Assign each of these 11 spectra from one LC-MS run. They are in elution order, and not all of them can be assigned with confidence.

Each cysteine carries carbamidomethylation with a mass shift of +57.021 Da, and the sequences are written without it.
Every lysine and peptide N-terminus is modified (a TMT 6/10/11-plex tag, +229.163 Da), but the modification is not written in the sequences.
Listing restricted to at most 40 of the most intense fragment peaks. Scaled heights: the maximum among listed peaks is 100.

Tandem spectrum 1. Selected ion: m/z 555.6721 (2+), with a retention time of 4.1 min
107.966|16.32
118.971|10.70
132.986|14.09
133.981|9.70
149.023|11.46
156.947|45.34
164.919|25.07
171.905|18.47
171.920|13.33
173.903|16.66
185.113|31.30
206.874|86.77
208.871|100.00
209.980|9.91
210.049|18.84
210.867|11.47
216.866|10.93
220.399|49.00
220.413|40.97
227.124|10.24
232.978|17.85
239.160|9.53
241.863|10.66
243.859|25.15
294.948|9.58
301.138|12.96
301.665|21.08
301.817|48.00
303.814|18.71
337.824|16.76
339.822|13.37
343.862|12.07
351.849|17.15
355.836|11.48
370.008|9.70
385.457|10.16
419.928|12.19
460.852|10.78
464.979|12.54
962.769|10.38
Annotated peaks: nothing assigned
Hits: unknown
Observed mass: 1109.330 Da

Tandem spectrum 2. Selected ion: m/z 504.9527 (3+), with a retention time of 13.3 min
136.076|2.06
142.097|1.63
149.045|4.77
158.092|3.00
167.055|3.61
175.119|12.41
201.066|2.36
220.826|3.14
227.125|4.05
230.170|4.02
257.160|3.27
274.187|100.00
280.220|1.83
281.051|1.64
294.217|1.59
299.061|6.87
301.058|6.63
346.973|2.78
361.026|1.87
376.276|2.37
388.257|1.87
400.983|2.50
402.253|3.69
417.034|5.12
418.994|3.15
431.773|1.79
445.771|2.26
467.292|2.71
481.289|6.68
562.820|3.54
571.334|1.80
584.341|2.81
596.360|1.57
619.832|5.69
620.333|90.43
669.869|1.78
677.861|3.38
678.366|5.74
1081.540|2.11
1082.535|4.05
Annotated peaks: 175.119 = y1 +R | 274.187 = y2 +V | 294.217 = b1^2+ +K | 402.253 = b3^2+ +SE | 445.771 = b4^2+ +S | 481.289 = b5^2+ +A | 562.820 = b6^2+ +Y | 620.333 = b7^2+ +D | 669.869 = b8^2+ +V | 158.092 = y1-NH3 | 257.160 = y2-NH3 | 136.076 = Y immonium | 230.170 = cleaved tag
Hits: {"KSESAYDVR": "95%"}
Calculated mass: 1511.8350 Da
Explained intensity: 73%
Observed mass: 1511.836 Da

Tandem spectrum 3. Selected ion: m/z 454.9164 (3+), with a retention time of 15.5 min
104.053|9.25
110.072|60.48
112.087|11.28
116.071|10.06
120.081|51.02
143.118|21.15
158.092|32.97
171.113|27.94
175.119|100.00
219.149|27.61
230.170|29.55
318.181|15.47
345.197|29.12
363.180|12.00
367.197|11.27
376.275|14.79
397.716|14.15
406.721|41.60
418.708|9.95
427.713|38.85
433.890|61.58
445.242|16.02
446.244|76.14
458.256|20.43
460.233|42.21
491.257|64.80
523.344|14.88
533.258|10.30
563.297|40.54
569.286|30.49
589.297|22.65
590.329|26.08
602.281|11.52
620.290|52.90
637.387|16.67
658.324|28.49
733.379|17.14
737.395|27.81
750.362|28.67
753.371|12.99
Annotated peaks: 376.275 = y1 +K | 523.344 = y2 +F | 637.387 = y3 +N | 458.256 = b2 +NN | 589.297 = b3 +M | 104.053 = M immonium | 110.072 = H immonium | 120.081 = F immonium | 230.170 = cleaved tag
Hits: {"NNMHNFK": "75%"}
Observed mass: 1361.727 Da

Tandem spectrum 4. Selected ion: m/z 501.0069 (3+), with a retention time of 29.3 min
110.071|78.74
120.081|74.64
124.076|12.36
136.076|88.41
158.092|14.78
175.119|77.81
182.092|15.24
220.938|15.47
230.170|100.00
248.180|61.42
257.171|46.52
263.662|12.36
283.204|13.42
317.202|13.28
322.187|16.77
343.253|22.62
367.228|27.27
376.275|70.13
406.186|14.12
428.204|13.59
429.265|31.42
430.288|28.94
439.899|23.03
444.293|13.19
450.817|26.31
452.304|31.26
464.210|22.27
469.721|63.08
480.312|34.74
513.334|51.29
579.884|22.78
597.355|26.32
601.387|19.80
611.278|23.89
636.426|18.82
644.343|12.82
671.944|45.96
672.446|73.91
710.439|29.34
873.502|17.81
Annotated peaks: 376.275 = y1 +K | 601.387 = y3 +PQ | 579.884 = y6^2+ +SLK | 343.253 = b1 +I | 430.288 = b2 +S | 450.817 = b4^2+ +LK | 230.170 = cleaved tag
Hits: {"ISLKPQK": "50%"}
Observed mass: 1499.999 Da

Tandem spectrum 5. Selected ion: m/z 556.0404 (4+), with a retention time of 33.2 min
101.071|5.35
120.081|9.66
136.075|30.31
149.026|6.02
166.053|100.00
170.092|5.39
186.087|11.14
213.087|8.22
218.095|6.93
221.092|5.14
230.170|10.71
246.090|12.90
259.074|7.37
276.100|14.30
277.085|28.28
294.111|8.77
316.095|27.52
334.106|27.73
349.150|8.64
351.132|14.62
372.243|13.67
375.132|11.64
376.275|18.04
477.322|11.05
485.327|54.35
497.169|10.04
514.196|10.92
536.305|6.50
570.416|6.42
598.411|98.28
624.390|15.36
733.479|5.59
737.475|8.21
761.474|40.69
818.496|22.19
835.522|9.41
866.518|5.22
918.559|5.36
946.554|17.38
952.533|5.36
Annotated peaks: nothing assigned
Hits: unidentified
Observed mass: 2220.132 Da

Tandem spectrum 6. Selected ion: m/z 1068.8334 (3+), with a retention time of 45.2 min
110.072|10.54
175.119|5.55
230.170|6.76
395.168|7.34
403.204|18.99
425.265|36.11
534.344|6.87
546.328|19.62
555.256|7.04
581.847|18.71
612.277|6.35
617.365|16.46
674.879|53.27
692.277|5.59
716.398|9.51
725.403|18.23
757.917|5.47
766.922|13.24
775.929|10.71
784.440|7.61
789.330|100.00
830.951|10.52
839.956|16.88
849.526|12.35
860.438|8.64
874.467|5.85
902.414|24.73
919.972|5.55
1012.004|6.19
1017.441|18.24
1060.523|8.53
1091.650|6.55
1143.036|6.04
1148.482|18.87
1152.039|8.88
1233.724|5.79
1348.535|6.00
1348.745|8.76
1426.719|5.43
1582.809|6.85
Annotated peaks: nothing assigned
Hits: unassigned
Observed mass: 3203.478 Da

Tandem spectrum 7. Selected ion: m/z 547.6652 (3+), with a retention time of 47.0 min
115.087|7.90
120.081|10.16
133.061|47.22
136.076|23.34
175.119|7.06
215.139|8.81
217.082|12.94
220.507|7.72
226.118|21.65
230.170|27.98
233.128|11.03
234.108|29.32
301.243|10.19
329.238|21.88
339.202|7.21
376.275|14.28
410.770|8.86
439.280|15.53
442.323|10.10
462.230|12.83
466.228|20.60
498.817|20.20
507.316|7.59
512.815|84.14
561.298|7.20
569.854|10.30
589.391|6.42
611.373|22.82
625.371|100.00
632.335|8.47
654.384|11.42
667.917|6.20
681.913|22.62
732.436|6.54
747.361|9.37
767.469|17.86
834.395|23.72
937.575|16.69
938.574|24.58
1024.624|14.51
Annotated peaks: nothing assigned
Hits: no reliable match
Observed mass: 1639.974 Da

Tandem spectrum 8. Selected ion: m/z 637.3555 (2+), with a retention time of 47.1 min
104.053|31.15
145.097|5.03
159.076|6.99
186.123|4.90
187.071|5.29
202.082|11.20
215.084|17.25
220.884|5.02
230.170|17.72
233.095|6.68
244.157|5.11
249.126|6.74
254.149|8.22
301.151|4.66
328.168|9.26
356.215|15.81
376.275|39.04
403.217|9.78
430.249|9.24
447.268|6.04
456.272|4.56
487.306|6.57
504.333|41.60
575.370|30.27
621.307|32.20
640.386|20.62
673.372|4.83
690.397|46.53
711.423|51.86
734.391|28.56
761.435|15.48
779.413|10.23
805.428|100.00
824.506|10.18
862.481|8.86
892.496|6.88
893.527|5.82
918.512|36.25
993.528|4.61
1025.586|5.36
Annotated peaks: nothing assigned
Hits: no reliable match
Observed mass: 1272.696 Da

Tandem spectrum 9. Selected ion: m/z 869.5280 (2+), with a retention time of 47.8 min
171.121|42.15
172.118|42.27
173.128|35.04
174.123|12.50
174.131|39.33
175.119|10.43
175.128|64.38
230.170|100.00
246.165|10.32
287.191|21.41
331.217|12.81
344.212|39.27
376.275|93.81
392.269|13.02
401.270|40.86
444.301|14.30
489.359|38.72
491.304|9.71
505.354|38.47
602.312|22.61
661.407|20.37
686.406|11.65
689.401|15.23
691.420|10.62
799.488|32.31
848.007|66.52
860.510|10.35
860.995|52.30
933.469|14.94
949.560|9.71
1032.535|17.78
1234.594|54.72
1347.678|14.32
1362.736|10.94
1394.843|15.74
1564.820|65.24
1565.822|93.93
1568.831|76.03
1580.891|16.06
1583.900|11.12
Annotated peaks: 175.119 = y1 +R | 1394.843 = y13 | 344.212 = b1 +N | 689.401 = y13-NH3^2+ | 860.510 = precursor-H2O^2+ | 860.995 = precursor-NH3^2+ | 230.170 = cleaved tag
Hits: {"NPVSTNISLVPVIR": "40%"}
Observed mass: 1737.041 Da

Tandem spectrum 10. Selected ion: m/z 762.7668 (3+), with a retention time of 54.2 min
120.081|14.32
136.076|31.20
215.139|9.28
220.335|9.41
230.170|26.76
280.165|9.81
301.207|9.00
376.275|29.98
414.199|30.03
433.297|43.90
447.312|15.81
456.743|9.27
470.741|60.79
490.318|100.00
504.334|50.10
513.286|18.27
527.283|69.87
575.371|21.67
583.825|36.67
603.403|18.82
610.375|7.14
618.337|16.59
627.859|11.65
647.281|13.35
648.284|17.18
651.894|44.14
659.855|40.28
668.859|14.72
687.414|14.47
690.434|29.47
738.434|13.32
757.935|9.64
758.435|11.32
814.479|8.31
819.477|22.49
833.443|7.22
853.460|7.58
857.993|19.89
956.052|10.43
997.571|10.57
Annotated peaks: nothing assigned
Hits: unknown
Observed mass: 2285.279 Da

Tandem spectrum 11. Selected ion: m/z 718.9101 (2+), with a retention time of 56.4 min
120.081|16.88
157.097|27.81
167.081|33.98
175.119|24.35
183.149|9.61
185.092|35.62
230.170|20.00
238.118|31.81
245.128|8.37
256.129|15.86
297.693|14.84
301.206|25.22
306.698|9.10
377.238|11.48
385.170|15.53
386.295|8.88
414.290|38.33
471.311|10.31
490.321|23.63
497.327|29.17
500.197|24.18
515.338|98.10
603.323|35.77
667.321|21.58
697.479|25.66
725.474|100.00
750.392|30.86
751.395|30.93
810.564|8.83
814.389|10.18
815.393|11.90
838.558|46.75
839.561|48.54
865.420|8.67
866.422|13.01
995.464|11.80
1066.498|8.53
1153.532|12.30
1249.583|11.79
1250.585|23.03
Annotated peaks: nothing assigned
Hits: not identified
Observed mass: 1435.806 Da
Some peaks fit a peptide that may have been co-isolated: AITPILPSAEDFPFTM[Oxidation]R (3+, m/z 717.72): 175.119 = y1 | 414.290 = b2 | 515.338 = b3 | 667.321 = y5 | 725.474 = b5 | 814.389 = y6 | 838.558 = b6

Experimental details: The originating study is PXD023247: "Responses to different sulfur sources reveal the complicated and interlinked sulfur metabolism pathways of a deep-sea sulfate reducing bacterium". The sample analysed here came from Oceanidesulfovibrio marinus. Sample details: run type: fraction series; strain: CS1; material: cells. For digestion, trypsin was used. Data were collected with HCD fragmentation on Q Exactive Plus.